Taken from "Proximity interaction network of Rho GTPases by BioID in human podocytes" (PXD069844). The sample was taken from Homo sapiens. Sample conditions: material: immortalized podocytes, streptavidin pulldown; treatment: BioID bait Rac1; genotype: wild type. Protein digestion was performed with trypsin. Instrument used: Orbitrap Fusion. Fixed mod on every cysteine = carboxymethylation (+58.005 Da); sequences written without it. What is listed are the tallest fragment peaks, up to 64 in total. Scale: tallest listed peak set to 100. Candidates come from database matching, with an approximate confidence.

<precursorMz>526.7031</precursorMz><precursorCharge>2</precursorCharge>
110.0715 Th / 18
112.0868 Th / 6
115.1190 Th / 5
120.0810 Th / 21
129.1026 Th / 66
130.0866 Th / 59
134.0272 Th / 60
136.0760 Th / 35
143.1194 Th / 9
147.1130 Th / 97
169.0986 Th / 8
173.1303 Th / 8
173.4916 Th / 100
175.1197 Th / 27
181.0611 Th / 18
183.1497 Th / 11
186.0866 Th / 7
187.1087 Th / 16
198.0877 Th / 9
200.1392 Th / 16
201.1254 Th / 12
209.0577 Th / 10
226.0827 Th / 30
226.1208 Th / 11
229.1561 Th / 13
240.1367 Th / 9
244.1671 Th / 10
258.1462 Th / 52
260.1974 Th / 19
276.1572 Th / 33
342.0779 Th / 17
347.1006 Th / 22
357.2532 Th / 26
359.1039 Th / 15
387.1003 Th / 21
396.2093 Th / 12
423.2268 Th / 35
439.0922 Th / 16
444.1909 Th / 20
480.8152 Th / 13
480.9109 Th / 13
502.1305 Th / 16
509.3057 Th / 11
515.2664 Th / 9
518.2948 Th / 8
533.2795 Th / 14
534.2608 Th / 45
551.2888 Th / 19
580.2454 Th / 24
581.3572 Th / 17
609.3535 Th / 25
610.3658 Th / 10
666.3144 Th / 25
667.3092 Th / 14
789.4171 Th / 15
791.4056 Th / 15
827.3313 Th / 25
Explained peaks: 147.1130 (y1) | 129.1026 (y1-H2O) | 130.0866 (y1-NH3) | 258.1462 (y2-H2O) | 534.2608 (y4-NH3) | 423.2268 (y3) | 276.1572 (y2) | 226.0827 (b2) | 827.3313 (y6) | 666.3144 (y5) | 120.0810 (imm. F) | 387.1003 (b3) | 551.2888 (y4) | 502.1305 (b4) | 359.1039 (a3) | 533.2795 (y4-H2O) | 209.0577 (b2-NH3) | 198.0877 (a2)
Best candidate: [Gln->pyro-Glu]-QNCDQFEK, probability 99%
PTMs: cyclisation to pyroglutamate on the N-terminus
Molecular formula: C43H61N11O18S
Precursor error: -0.0 ppm
Explained intensity: 46%
Cleavages seen: 6 of 7
Source protein: Albumin (ALB, P02769)
Organism: Bos taurus
Order taken from the database: Q1-N2